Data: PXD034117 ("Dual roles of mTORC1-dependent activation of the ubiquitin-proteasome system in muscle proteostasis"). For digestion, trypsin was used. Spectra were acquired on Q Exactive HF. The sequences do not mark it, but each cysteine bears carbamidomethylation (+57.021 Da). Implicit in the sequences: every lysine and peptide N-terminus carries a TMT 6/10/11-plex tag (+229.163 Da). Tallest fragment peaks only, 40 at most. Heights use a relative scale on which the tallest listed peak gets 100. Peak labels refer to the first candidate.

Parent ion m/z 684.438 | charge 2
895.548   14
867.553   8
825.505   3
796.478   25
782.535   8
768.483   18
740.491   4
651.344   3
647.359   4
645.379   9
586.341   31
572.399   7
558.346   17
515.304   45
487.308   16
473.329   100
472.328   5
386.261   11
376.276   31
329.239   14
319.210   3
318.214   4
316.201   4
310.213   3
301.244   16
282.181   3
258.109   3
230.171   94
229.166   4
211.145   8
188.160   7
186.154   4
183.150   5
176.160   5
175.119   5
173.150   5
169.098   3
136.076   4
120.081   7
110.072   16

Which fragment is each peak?
376.276 [y1 +K] | 473.329 [y2 +P] | 572.399 [y3 +V] | 782.535 [y5 +PL] | 329.239 [b1 +V] | 386.261 [b2 +G] | 515.304 [b3 +E] | 586.341 [b4 +A] | 796.478 [b6 +PL] | 895.548 [b7 +V] | 301.244 [a1] | 487.308 [a3] | 558.346 [a4] | 768.483 [a6] | 867.553 [a7] | 169.098 [int. AP] | 183.150 [int. PL-CO] | 211.145 [int. PL] | 258.109 [int. GEA] | 282.181 [int. APL] | 310.213 [int. PLV] | 230.171 [whole tag]

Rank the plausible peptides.
VGEAPLVPK (0.99)

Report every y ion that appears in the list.
y1, y2, y3 and y5.

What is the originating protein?
Complement C1q and tumor necrosis factor-related protein 9 (C1qtnf9, Q4ZJN1), residues 193 to 201 (other genes whose proteins hold it: 1).